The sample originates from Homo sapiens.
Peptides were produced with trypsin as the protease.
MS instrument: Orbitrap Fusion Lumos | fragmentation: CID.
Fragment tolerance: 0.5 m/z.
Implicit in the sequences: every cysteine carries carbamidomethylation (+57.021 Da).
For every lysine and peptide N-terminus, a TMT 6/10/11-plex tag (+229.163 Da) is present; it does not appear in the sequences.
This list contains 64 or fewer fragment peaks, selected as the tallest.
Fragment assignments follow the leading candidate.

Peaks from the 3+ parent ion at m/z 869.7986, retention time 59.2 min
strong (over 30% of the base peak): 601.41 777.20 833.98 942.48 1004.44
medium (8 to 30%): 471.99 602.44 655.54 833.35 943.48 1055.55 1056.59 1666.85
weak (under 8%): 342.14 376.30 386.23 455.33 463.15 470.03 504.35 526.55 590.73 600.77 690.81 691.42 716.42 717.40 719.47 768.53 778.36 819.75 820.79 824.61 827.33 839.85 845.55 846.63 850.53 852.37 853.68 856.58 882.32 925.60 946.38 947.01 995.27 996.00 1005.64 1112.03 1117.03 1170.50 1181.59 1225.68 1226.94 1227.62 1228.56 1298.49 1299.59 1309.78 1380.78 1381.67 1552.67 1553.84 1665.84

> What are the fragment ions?
376.30: y_1, 386.23: b_1, 470.03: b_7++, 471.99: y_6++, 504.35: y_2, 526.55: b_8++, 601.41: y_3, 602.44: y_3 13C, 655.54: b_10++, 690.81: b_11++, 716.42: y_4, 717.40: y_4 13C, 719.47: b_12++, 777.20: b_13++, 833.35: b_14++, 845.55: y_5, 846.63: y_5 13C, 942.48: y_6, 943.48: y_6 13C, 1004.44: b_17++, 1055.55: y_7, 1112.03: y_19++, 1117.03: b_19++, 1227.62: y_9, 1228.56: y_9 13C, 1309.78: b_10, 1380.78: b_11, 1552.67: b_13, 1665.84: b_14

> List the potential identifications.
RPGQAQALEEAGDLPEDPQK
Reliability: 99%

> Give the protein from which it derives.
Solute carrier family 38 member 10 (SLC38A10, Q9HBR0), residues 560 to 579.

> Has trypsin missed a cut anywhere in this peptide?
Zero.

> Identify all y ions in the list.
y1, y2, y3, y4, y5, y6, y7, y9 and y19.